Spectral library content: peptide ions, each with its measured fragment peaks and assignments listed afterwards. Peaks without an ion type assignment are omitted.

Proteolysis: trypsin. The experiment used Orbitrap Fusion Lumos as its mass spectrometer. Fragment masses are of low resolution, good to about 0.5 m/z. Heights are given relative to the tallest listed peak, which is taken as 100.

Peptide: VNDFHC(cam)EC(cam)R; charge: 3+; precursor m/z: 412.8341
110.09=67 = Imm-H, 120.10=24 = Imm-F, 157.11=3 = y1-H2O, 158.06=4 = y1-NH3, 175.11=14 = y1, 214.13=3 = b2, 230.08=18 = b4-H2O++ or b4-NH3++, 335.12=32 = y2, 381.14=56 = y5++, 454.78=18 = y6++,
464.17=18 = y3, 512.10=7 = y7++, 560.69=13 = y8-NH3++ or y8-H2O++, 569.16=9 = y8++, 607.22=9 = y4-NH3, 624.19=100 = y4, 625.19=6 = y4 isotope, 744.27=4 = y5-NH3, 761.28=43 = y5, 762.15=3 = y5 isotope
ID confidence: confident, 99%

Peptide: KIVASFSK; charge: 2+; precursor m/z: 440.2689
120.14=10 = Imm-F, 129.10=100 = y1-H2O, 147.10=9 = y1, 216.18=11 = y2-H2O, 224.18=3 = b2-H2O, 225.16=7 = b2-NH3, 234.14=32 = y2, 242.14=8 = b2, 323.22=6 = b3-H2O, 341.19=5 = b3,
381.12=9 = y3, 412.27=7 = b4, 468.27=19 = y4, 499.38=2 = b5, 521.30=6 = y5-H2O, 539.31=26 = y5, 620.23=7 = y6-H2O, 638.33=79 = y6, 646.48=3 = b6, 751.40=27 = y7,
752.34=2 = y7 isotope
ID confidence: confident, 99%

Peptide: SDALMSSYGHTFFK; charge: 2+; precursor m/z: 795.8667
104.07=4 = Imm-M, 110.08=7 = Imm-H, 129.12=7 = y1-H2O, 136.12=4 = Imm-Y, 147.07=7 = y1, 175.07=5 = a2, 185.14=6 = b2-H2O, 203.11=37 = b2, 274.11=100 = b3, 294.27=12 = y2,
359.19=12 = a4, 387.18=18 = b4, 441.24=12 = y3, 500.17=4 = b5-H2O, 518.24=4 = b5, 542.29=14 = y4, 602.74=4 = y10++, 605.35=3 = b6, 661.43=5 = y5-H2O, 679.25=7 = y5,
718.30=4 = y6-H2O, 736.29=21 = y6, 899.41=13 = y7, 986.47=4 = y8, 1073.40=5 = y9, 1204.44=4 = y10
ID confidence: confident, 99%